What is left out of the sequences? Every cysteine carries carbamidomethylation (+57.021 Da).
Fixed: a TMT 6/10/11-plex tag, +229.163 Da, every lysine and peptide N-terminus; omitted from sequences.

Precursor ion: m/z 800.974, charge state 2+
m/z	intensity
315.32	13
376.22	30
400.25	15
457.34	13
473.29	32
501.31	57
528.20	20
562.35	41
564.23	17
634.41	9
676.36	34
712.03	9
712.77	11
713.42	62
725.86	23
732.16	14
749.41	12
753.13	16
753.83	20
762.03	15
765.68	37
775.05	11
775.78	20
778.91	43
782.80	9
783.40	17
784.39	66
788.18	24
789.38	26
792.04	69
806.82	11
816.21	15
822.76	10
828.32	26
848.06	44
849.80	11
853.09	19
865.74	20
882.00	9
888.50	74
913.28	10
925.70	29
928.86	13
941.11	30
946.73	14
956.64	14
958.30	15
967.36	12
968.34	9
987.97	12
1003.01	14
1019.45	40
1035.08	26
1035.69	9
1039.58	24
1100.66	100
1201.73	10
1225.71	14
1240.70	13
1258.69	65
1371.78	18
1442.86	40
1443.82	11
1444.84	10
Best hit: LGTPDVINWK (confidence 0.99)
PTMs: only the fixed ones; Molecular formula: C69[13C]8H123N15[15N]2O19; Calculated mass: 1599.9390 Da; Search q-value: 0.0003; Protein match: Glycine N-acyltransferase-like protein (Glyatl1, B1H250); Protein positions: 89-98; Organism: Rattus norvegicus; Measured neutral mass: 1599.933 Da
Interpreted peaks: a1 315.32, y1 376.22, b2 400.25, a3 473.29, b3 501.31, y2 562.35, y3 676.36, b5 713.42, y4 789.38, precursor-H2O++ 792.04, y5 888.50, b8 1039.58, y7 1100.66, y8 1201.73, b9 1225.71, y9-H2O 1240.70, y9 1258.69

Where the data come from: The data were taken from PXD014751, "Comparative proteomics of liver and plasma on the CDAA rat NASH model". Origin (species): Rattus norvegicus. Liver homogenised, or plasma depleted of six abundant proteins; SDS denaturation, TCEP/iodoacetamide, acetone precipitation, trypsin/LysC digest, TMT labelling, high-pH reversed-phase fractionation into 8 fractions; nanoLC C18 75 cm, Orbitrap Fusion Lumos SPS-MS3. The sample: strain: Han Wistar (RjHan:WI); time: 12 weeks on diet; diet: CDAA and CSAA animals mixed in one TMT plex. Digested with trypsin. Instrument used: Orbitrap Fusion Lumos. Fragmentation used: CID. Fragment masses are of low resolution, good to about 0.5 m/z.